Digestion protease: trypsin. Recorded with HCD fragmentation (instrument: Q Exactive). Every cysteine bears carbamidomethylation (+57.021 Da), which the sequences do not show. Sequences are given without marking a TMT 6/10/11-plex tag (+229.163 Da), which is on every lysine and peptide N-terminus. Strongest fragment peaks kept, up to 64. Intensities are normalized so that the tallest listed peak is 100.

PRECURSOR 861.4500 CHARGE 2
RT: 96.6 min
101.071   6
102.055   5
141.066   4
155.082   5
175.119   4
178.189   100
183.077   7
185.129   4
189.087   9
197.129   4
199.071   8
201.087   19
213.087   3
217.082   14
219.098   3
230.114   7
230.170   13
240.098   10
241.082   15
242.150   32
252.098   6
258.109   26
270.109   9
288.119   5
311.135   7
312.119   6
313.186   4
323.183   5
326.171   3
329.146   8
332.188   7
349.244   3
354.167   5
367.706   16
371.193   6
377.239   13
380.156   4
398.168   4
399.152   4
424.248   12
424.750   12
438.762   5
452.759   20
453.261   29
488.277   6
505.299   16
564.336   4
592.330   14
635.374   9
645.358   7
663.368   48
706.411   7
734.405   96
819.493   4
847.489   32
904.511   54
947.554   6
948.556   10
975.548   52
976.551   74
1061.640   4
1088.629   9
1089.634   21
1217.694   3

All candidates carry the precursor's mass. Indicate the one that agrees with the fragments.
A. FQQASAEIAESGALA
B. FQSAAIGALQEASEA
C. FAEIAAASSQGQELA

Candidate B: FQSAAIGALQEASEA. Matched b and y ions: 2 for A, 10 for B and 2 for C.

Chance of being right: 99%
Peak annotations: {"b5": 734.405, "b7": 904.511, "b8": 975.548, "b4": 663.368, "AIG internal": 242.150, "b6": 847.489, "y2-H2O": 201.087, "b2": 505.299, "b3": 592.330, "b1": 377.239, "tag ion": 230.170, "a4": 635.374, "b9": 1088.629, "QEA internal": 329.146, "SAA internal": 230.114, "QEA-H2O internal": 311.135, "b4-H2O": 645.358, "a5": 706.411, "b2-NH3": 488.277, "LQE internal": 371.193, "imm. Q": 101.071, "a8": 947.554, "y3-H2O": 288.119, "imm. E": 102.055, "a6": 819.493, "a3": 564.336, "ALQ internal": 313.186, "y2": 219.098, "a1": 349.244}